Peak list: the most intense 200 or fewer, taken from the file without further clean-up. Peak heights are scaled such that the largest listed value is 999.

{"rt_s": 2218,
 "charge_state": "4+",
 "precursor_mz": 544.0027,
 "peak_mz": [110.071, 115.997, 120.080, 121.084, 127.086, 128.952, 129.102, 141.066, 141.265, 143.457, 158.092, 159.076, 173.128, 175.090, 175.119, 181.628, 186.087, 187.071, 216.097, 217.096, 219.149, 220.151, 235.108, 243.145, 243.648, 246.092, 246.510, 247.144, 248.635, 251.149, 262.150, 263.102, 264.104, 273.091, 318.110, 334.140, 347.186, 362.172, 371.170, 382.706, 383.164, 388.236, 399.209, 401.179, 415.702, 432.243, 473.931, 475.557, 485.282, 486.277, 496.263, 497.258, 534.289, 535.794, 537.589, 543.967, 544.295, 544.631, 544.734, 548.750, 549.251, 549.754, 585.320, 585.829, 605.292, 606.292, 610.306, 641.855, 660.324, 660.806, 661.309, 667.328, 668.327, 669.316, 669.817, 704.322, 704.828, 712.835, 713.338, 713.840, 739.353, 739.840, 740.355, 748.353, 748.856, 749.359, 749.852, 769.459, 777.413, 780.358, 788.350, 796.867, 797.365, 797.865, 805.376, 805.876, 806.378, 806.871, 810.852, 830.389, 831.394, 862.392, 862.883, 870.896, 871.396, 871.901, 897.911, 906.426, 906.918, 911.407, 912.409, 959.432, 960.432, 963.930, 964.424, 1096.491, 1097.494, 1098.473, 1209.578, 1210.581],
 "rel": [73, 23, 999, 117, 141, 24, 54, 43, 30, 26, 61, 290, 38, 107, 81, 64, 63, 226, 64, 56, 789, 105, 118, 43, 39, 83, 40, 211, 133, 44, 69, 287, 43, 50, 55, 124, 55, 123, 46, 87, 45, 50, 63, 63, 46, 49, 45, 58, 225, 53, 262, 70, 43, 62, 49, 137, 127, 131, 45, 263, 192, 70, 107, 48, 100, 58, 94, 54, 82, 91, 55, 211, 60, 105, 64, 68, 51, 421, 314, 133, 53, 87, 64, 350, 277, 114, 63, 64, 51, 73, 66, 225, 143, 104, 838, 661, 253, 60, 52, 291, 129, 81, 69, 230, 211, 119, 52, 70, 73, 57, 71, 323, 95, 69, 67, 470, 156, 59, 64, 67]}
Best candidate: VFDAMNASQIHEYGNPHSR (confidence 99%)
Formula: C93H137N29O30S
Calculated mass: 2171.9807 Da
Precursor error: +0.5 ppm
Bonds covered: 17 of 18
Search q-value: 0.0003
Precursor neutral mass: 2171.982 Da
Order taken from the database: V1-F2
Peak assignments:
110.071	immonium H
120.080	immonium F
121.084	immonium F iso1
141.066	int(AS-H2O)
158.092	y(1)-NH3
159.076	int(AS)
175.119	y(1)
186.087	int(NA)
187.071	int(DA)
216.097	int(SQ)
219.149	a(2)
220.151	a(2) iso1
235.108	int(FD-CO)
246.092	int(MN)
247.144	b(2)
248.635	y(4)^2
251.149	int(IH)
262.150	y(2)
263.102	int(FD)
264.104	int(FD) iso1
318.110	int(DAM)
334.140	int(FDA)
362.172	b(3)
399.209	y(3)
401.179	int(NASQ)
415.702	y(7)^2
475.557	y(12)^3
496.263	y(4)
548.750	y(9)^2
549.251	y(9)^2 iso1
549.754	y(9)^2 iso2
605.292	y(10)^2
610.306	y(5)
660.806	y(11)-NH3^2
661.309	y(11)-NH3^2 iso1
667.328	y(6)
668.327	y(6) iso1
669.316	y(11)^2
669.817	y(11)^2 iso1
704.322	y(12)-NH3^2
704.828	y(12)-NH3^2 iso1
712.835	y(12)^2
713.338	y(12)^2 iso1
713.840	y(12)^2 iso2
739.353	y(13)-H2O^2
739.840	y(13)-NH3^2
748.353	y(13)^2
748.856	y(13)^2 iso1
749.359	y(13)^2 iso2
796.867	y(14)-NH3^2
797.365	y(14)-NH3^2 iso1
797.865	y(14)-NH3^2 iso2
805.376	y(14)^2
805.876	y(14)^2 iso1
806.378	y(14)^2 iso2
830.389	y(7)
831.394	y(7) iso1
870.896	y(15)^2
871.396	y(15)^2 iso1
871.901	y(15)^2 iso2
959.432	y(8)
960.432	y(8) iso1
963.930	y(17)^2
964.424	y(17)^2 iso1
1096.491	y(9)
1097.494	y(9) iso1
1209.578	y(10)
1210.581	y(10) iso1

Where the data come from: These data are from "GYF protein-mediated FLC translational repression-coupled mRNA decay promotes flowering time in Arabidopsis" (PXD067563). Taxon: Arabidopsis thaliana. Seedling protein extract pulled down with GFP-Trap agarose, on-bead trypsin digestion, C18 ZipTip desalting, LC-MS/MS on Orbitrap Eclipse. Recorded for this sample: material: seedlings; time: 1 week old; genotype: gyf-1 complemented with pGYF1-GYF1-GFP; treatment: GFP-Trap pull-down; extract: GFP-Trap immunoprecipitate, on-bead digest. The peptides result from digestion with trypsin. The instrument in this experiment was Orbitrap Eclipse; ions were fragmented by HCD.